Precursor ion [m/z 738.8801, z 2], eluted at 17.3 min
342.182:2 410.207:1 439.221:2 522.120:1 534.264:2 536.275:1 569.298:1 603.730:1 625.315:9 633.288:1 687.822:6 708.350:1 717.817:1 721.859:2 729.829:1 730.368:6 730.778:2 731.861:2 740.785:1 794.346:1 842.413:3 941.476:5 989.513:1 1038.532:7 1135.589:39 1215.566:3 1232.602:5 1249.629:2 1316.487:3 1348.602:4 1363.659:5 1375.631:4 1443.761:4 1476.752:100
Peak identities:
| m/z | ion |
|---|---|
| 1476.752 | precursor |
| 1135.589 | y10 |
| 625.315 | y11^2 |
| 1038.532 | y9 |
| 730.368 | precursor-NH3^2 |
| 941.476 | y8 |
| 1363.659 | y12 |
| 1232.602 | y11-NH3 |
| 842.413 | y7 |
| 342.182 | b3 |
| 1249.629 | y11 |
| 439.221 | b4 |
| 536.275 | b5 |
| 569.298 | y5 |
Peptide: LNNPPVC[Carbamidomethyl]IDHAVK
Conf.: high
Next best: none close
PTMs: carbamidomethylation on C7; Error: -6.7 ppm; Bond coverage: 7 of 12; Neutral mass: 1475.746 Da; Stretches of unproven order: C7-I8, D9-K13

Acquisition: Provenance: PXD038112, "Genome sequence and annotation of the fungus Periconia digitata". The specimen is from Periconia digitata. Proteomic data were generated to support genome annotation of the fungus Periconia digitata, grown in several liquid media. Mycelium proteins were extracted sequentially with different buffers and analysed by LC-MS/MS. Conditions of this sample: strain: Y3 (CNCM I-4278); material: mycelium. Enzyme used for proteolysis: trypsin. Mass spectrometer used: timsTOF Pro.